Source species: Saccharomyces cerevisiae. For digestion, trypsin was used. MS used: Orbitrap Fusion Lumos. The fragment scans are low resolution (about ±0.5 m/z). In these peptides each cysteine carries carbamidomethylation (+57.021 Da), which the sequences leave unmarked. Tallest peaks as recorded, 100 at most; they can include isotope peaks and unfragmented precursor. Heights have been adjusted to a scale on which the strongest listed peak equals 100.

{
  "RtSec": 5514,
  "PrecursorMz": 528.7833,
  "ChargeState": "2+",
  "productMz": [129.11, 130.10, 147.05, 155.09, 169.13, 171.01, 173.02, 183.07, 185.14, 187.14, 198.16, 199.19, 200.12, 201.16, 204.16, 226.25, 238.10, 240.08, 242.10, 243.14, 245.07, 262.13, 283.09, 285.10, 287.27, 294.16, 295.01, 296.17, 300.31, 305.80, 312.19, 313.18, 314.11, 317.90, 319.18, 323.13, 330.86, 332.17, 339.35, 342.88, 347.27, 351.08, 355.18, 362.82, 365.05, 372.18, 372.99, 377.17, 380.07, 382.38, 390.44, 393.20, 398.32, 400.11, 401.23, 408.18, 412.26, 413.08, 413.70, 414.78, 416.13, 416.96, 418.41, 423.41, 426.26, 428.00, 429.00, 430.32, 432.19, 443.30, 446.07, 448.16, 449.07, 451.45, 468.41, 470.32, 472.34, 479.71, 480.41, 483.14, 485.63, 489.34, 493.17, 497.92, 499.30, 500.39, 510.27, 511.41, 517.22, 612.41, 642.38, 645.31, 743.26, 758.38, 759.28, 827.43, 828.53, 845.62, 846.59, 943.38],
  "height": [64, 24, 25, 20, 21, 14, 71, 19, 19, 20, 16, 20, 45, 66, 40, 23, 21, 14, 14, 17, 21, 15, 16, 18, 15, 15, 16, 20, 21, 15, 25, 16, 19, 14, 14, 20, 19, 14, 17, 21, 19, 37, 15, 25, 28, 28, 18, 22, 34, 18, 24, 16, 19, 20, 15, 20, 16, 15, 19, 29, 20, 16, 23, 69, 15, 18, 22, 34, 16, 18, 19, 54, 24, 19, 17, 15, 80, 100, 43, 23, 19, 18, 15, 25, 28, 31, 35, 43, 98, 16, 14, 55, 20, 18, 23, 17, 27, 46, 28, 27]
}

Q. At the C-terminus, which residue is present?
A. Lysine, symbol K.

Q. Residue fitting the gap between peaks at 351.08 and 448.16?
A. With a residue mass of 97.05, proline (P) matches the gap of 97.08.

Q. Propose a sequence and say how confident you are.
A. ISLKS(ph)PFGK - 0.99

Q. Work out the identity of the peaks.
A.
147.05: y1
204.16: y2
351.08: y3
448.16: y4
743.26: y6
943.38: y8
472.34: y8++
201.16: b2
314.11: b3
129.11: y1-H2O
517.22: y5-H3PO4
645.31: y6-H3PO4
758.38: y7-H3PO4
845.62: y8-H3PO4
423.41: y8-H3PO4++
183.07: b2-H2O
296.17: b3-H2O
511.41: b5-H3PO4
173.02: a2
479.71: precursor-H3PO4++
846.59: y8-H3PO4 isotope

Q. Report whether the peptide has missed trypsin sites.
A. Yes, 1; the enzyme did not cut after K4.

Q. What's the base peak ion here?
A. At m/z 479.71: precursor-H3PO4++, corresponding to the whole peptide after loss of phosphoric acid.

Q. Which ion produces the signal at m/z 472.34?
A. That peak, m/z 472.34, is y8++: the last 8 residues (SLKSPFGK), charge 2+.